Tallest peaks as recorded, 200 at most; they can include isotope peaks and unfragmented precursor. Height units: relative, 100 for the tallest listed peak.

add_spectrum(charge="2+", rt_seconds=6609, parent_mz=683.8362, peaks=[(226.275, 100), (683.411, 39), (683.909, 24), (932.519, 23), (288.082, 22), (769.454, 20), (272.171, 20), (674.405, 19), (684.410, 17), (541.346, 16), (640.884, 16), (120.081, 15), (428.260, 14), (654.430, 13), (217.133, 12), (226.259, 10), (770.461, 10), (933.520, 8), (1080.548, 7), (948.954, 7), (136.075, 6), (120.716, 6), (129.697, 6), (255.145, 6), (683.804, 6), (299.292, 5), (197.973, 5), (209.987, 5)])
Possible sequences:
- DGDFYDLLGVPR (99%)
PTMs: none
Mass error: +1.0 ppm
Share of listed intensity explained: 38%
Cleavages seen: 7 of 11
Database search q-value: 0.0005
Taxon: Chlamydomonas reinhardtii
Termini: one end was not made by the enzyme
Peak labels: 120.081 -> imm F, 136.075 -> imm Y, 255.145 -> y2-NH3, 272.171 -> y2, 288.082 -> b3, 428.260 -> y4, 541.346 -> y5, 654.430 -> y6, 769.454 -> y7, 770.461 -> y7 isotope, 932.519 -> y8, 933.520 -> y8 isotope

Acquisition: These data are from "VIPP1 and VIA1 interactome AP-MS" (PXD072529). The study covers Synechocystis sp. PCC 6803 and Chlamydomonas reinhardtii. Digitonin lysis, anti-VIPP1 (Protein A Dynabeads) or anti-FLAG M2 immunoprecipitation, SDS-PAGE, in-gel reduction, alkylation and trypsin digestion; nano-LC C18 with Orbitrap Exploris 480 FAIMS DDA or Orbitrap Astral DIA. The sample: extract: co-immunoprecipitation eluate, in-gel trypsin digest. Proteins were proteolysed with trypsin. For these spectra the fragmentation method was HCD.